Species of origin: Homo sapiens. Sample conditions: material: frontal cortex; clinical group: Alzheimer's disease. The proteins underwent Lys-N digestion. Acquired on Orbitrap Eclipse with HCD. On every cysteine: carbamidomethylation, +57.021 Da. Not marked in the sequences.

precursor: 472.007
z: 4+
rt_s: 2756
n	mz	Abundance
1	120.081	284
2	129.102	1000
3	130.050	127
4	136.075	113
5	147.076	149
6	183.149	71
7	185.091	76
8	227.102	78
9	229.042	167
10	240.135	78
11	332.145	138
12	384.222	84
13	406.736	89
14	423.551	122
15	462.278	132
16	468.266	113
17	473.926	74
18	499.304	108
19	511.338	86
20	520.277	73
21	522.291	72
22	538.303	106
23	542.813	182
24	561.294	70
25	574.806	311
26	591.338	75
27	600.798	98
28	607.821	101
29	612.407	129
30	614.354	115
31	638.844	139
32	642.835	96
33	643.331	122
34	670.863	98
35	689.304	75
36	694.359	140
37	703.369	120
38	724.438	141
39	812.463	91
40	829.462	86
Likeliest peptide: KTPGPGAQSALRALARSGM[+15.9949] [strong, 90%]
Elemental formula: C78H137N27O25S; Calculated mass: 1884.0000 Da; Cleavages seen: 5 of 18; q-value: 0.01; Protein: Small ribosomal subunit protein uS11 (RPS14, P62263); Location: 106-124; Species: Homo sapiens; Observed mass: 1883.999 Da; Residues the ladder does not order: K1-P3, P5-G6, S9-M19
What each peak is:
m/z 384.222: b4
m/z 520.277: y16³⁺
m/z 522.291: y10-H2O²⁺
m/z 538.303: b6
m/z 542.813: y11-CH4SO²⁺
m/z 574.806: y11²⁺
m/z 638.844: y12²⁺
m/z 694.359: y14-NH3²⁺
m/z 703.369: y7-H2O